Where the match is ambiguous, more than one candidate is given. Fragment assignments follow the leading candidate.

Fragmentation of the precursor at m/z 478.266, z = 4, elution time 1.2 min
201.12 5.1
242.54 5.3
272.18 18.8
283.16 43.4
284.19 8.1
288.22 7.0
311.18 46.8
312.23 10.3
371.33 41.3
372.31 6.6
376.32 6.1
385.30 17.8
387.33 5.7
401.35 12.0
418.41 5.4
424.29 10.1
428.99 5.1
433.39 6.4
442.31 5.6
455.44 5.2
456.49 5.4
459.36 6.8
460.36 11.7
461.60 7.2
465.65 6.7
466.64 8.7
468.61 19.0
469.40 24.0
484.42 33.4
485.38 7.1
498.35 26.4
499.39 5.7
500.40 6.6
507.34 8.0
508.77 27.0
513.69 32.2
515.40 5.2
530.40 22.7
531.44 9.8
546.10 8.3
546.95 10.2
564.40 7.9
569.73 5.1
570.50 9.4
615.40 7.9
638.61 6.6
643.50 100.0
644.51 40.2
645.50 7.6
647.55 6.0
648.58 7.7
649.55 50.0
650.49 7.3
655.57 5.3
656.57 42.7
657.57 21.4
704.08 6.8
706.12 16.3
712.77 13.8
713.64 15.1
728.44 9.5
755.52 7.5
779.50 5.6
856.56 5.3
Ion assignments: 371.33 (y3), 484.42 (y4), 755.52 (y14^2+), 201.12 (b2), 401.35 (b4), 615.40 (b6), 728.44 (b7), 856.56 (b8), 513.69 (b10^2+), 564.40 (b11^2+), 272.18 (y2 or b3), 498.35 (b5-H2O or y14-H2O^3+), 372.31 (y3 isotope)
Peptide matches:
1) VTAEDVLKP[Oxidation]GTADILVPR: medium, 75%
Observed mass: 1909.035 Da

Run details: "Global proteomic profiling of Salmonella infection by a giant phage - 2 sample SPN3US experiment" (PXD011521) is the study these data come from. Proteins were cut into peptides with trypsin. Acquisition was done on LTQ Orbitrap Velos. Expect fragment mass errors of up to 0.5 m/z.